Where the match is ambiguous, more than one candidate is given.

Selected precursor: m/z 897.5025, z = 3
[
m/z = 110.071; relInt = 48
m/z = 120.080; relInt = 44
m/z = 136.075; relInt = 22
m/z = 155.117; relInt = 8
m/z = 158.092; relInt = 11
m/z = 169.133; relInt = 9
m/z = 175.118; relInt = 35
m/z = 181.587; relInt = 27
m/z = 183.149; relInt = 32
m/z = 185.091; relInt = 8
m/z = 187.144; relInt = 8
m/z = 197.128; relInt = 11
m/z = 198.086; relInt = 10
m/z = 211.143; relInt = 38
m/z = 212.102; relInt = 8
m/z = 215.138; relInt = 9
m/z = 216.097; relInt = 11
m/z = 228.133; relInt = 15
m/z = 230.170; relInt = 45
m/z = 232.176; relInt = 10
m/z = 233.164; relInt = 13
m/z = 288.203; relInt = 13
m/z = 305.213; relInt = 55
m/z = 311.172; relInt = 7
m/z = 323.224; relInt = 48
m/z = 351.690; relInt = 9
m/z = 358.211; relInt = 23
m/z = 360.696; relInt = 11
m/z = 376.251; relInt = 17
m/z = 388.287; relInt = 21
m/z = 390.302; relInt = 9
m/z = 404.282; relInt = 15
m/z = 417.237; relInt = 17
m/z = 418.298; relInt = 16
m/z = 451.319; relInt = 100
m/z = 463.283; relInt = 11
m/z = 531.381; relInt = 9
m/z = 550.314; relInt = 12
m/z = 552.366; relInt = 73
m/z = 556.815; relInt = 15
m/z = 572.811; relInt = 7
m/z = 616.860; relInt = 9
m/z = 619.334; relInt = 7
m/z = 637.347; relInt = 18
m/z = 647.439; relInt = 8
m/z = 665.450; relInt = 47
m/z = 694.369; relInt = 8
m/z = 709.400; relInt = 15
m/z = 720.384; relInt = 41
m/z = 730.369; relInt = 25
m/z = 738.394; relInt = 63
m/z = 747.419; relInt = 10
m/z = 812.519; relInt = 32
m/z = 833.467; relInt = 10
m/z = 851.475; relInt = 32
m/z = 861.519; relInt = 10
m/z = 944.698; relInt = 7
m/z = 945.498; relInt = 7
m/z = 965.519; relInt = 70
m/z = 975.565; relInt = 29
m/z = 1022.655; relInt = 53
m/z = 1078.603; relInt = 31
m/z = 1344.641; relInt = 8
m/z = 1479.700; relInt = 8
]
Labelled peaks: y1+ +K[+304.2071] = 451.32; y2+ +T = 552.37; y3+ +L = 665.45; y4+ +F = 812.52; y6+ +PL = 1022.66; b1+ +[+304.2071]-A = 376.25; b2+ +S = 463.28; b3+ +S = 550.31; b4+ +S = 637.35; b5+ +T = 738.39; b6+ +I = 851.48; b7+ +N = 965.52; b8+ +L = 1078.60; y3-H2O+ = 647.44; b4-H2O+ = 619.33; b5-H2O+ = 720.38; b6-H2O+ = 833.47; int(PL-CO) = 183.15; int(TI-CO) = 187.14; int(TI-H2O) = 197.13; int(NT-H2O) = 198.09; int(PL) = 211.14; int(TI) = 215.14; int(NT) = 216.10; int(IN) = 228.13; int(PLF) = 358.21; immonium F = 120.08; whole tag = 305.21
Suggested sequence: [+304.2071]-ASSSTINLM[+15.9949]VNTEPLFLTK[+304.2071]
How sure: 0.99
Mods: a TMTpro tag on the N-terminus, oxidation on M9 and a TMTpro tag on K19 | Theoretical neutral mass: 2689.4857 Da | Bond coverage: 13 of 18 | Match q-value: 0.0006 | Measured neutral mass: 2689.486 Da | Residues whose order the peaks leave open: M9-E13, P14-L15

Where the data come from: This sample is of Mus musculus origin. Recorded for this sample: material: chondrocytes; extract: total protein (unenriched); fraction: 12. Cleavage enzyme: trypsin. The instrument was Orbitrap Fusion Lumos.